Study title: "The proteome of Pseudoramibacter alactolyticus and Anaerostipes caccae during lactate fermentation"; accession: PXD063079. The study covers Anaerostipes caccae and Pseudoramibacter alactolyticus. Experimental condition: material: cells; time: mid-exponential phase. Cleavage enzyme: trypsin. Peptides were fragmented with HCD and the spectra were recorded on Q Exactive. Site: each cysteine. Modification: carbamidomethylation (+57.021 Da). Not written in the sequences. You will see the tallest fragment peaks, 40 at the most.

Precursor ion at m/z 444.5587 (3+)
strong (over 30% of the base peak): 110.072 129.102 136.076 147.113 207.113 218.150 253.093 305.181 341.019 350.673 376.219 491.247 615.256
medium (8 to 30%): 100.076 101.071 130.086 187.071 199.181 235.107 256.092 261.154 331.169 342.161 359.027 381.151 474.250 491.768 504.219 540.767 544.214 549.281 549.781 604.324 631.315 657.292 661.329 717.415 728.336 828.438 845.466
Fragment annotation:
101.07 → immonium Q
110.07 → immonium H
129.10 → y1-H2O
130.09 → y1-NH3
136.08 → immonium Y
147.11 → y1
187.07 → internal DA
207.11 → a2
218.15 → y2
235.11 → b2
253.09 → internal DH
305.18 → y3
376.22 → y4
381.15 → internal DHQ
491.25 → y5
491.77 → y9^2
540.77 → y10-NH3^2
544.21 → internal YDHQ
549.28 → y10^2
549.78 → y10^2 isotope
604.32 → y6
615.26 → b5
717.42 → y7
728.34 → b6
828.44 → y8-NH3
845.47 → y8
Best candidate: AYDHQLIDASAK (confidence 0.99)
Modified residues: none
Explained intensity: 78%
Observed mass: 1330.654 Da
Order taken from the database: A1-Y2